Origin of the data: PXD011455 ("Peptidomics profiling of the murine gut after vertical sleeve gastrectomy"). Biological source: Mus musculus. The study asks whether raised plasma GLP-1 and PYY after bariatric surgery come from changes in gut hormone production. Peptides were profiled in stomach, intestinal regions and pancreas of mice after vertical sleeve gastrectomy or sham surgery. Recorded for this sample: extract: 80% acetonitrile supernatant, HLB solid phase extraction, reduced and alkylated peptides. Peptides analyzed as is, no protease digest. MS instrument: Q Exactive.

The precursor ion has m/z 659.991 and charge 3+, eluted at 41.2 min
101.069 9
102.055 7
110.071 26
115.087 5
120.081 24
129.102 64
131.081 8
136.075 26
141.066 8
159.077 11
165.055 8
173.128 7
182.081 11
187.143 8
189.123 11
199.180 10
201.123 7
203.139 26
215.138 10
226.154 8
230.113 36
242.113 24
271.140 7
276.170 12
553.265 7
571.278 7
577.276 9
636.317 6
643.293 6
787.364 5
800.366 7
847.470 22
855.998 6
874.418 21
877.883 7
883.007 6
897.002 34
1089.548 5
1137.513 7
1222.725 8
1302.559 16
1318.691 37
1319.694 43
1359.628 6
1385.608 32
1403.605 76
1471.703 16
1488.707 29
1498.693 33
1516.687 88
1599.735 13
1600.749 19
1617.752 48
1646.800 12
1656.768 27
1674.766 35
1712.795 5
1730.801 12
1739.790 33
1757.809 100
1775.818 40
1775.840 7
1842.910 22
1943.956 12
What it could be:
1) FKC[Carbamidomethyl]TVTHPESDTLTGTIA (99%)
Modified residues: carbamidomethylation on C3; Molecular formula: C85H136N22O30S; Monoisotopic mass: 1976.9513 Da; Order not shown by the fragments: F1-K2, C3-V5, T6-H7, P8-D11, I17-A18
Marked peaks:
101.069 9 ?
102.055 7 Imm-E
110.071 26 Imm-H
115.087 5 ?
120.081 24 Imm-F
129.102 64 ?
131.081 8 internal TG-CO
136.075 26 ?
141.066 8 internal TG-H2O
159.077 11 internal TG
165.055 8 ?
173.128 7 internal TV-CO
182.081 11 ?
187.143 8 internal TL-CO
189.123 11 ?
199.180 10 ?
201.123 7 internal TV
203.139 26 y2
215.138 10 internal TL
226.154 8 ?
230.113 36 ?
242.113 24 ?
271.140 7 ?
276.170 12 b2
553.265 7 ?
571.278 7 ?
577.276 9 ?
636.317 6 b5
643.293 6 internal PESDTL
787.364 5 ?
800.366 7 b14-H2O(2+)
847.470 22 ?
855.998 6 ?
874.418 21 b7
877.883 7 ?
883.007 6 ?
897.002 34 ?
1089.548 5 ?
1137.513 7 ?
1222.725 8 ?
1302.559 16 b11
1318.691 37 ?
1319.694 43 ?
1359.628 6 ?
1385.608 32 b12-H2O
1403.605 76 b12
1471.703 16 ?
1488.707 29 a13
1498.693 33 b13-H2O
1516.687 88 b13
1599.735 13 b14-H2O
1600.749 19 b14-NH3
1617.752 48 b14
1646.800 12 ?
1656.768 27 b15-H2O
1674.766 35 b15
1712.795 5 ?
1730.801 12 ?
1739.790 33 ?
1757.809 100 b16-H2O
1775.818 40 b16
1775.840 7 ?
1842.910 22 ?
1943.956 12 ?